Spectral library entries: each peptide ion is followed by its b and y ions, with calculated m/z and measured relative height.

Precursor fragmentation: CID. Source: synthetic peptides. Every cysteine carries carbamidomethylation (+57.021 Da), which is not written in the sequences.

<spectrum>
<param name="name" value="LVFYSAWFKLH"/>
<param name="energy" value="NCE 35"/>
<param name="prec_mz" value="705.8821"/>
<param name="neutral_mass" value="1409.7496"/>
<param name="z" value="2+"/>
<masses>213.160 269.161 360.228 397.256 444.740 523.292 526.272 544.324 599.806 610.324 628.347 649.340 681.361 730.404 801.441 867.440 888.473 1014.508 1051.536 1142.603 1198.604 1255.687</masses>
<heights>3 4 7 7 4 3 9 16 100 3 2 15 6 23 19 6 36 4 23 3 24 31</heights>
<annotation>"b2" "y2" "b3" "y3" "y7 2+" "b4" "y8 2+" "y4" "y9 2+" "b5" "b10 2+" "y10 2+" "b6" "y5" "y6" "b7" "y7" "b8" "y8" "b9" "y9" "b10"</annotation>
</spectrum>

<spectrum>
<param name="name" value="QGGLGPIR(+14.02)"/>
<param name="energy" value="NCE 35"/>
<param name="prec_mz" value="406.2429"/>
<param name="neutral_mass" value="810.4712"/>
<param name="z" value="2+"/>
<masses>186.087 189.135 228.650 243.109 285.192 302.219 313.703 356.193 399.271 456.293 569.377 626.398 683.420</masses>
<heights>2 13 1 2 5 3 6 11 36 100 4 5 2</heights>
<annotation>"b2" "y1" "y4 2+" "b3" "y5 2+" "y2" "y6 2+" "b4" "y3" "y4" "y5" "y6" "y7"</annotation>
</spectrum>

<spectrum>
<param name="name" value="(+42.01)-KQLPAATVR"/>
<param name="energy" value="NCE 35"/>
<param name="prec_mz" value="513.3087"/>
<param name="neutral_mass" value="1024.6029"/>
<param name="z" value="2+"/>
<masses>171.113 175.119 274.187 299.171 307.685 375.235 412.255 426.253 428.256 446.272 580.345 614.362 651.382 727.446 851.499 855.505</masses>
<heights>4 2 1 3 9 3 25 1 5 2 1 100 2 23 1 16</heights>
<annotation>"b1" "y1" "y2" "b2" "y6 2+" "y3" "b3" "b8 2+" "y8 2+" "y4" "b5" "y6" "b6" "y7" "b8" "y8"</annotation>
</spectrum>

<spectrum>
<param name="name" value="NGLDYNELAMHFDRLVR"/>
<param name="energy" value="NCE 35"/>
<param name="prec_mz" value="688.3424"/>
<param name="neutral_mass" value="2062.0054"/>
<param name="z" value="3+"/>
<masses>272.190 285.156 400.183 471.767 537.287 543.373 572.806 629.780 658.399 677.289 693.869 750.891 832.422 889.936 895.420 919.416 946.478 974.989</masses>
<heights>1 8 2 3 4 2 5 6 3 29 1 17 25 100 2 1 17 6</heights>
<annotation>"y4 2+" "b3" "b4" "y7 2+" "y8 2+" "y4" "y9 2+" "b11 2+" "y5" "b6" "y11 2+" "y12 2+" "y13 2+" "y14 2+" "b15 2+" "b8" "y15 2+" "y16 2+"</annotation>
</spectrum>

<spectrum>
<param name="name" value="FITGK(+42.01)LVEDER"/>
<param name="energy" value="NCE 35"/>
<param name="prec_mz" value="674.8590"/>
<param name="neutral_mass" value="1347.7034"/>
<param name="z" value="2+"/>
<masses>261.160 304.162 362.207 401.247 419.229 465.748 494.259 523.282 544.783 548.231 587.803 589.334 601.325 647.299 702.419 760.384 801.487 930.529 987.511 1045.556 1088.558 1174.599 1201.642</masses>
<heights>16 17 11 2 33 5 2 2 89 69 1 33 5 82 24 75 40 36 41 15 100 9 3</heights>
<annotation>"b2" "y2" "b3" "b7 2+" "b4" "y7 2+" "y8 2+" "b9 2+" "y9 2+" "y4" "b10 2+" "b5" "y10 2+" "y5" "b6" "y6" "b7" "b8" "y8" "b9" "y9" "b10" "y10"</annotation>
</spectrum>

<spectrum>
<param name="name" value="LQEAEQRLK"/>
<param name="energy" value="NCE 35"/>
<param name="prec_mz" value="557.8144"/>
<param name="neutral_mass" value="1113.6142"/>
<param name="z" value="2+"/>
<masses>242.150 260.197 371.193 372.722 416.298 428.220 437.243 442.230 484.762 501.272 544.357 571.272 673.399 699.331 744.436 855.432 873.479 968.516</masses>
<heights>41 3 20 5 13 20 25 10 13 36 38 5 25 3 46 30 100 31</heights>
<annotation>"b2" "y2" "b3" "y6 2+" "y3" "b7 2+" "y7 2+" "b4" "b8 2+" "y8 2+" "y4" "b5" "y5" "b6" "y6" "b7" "y7" "b8"</annotation>
</spectrum>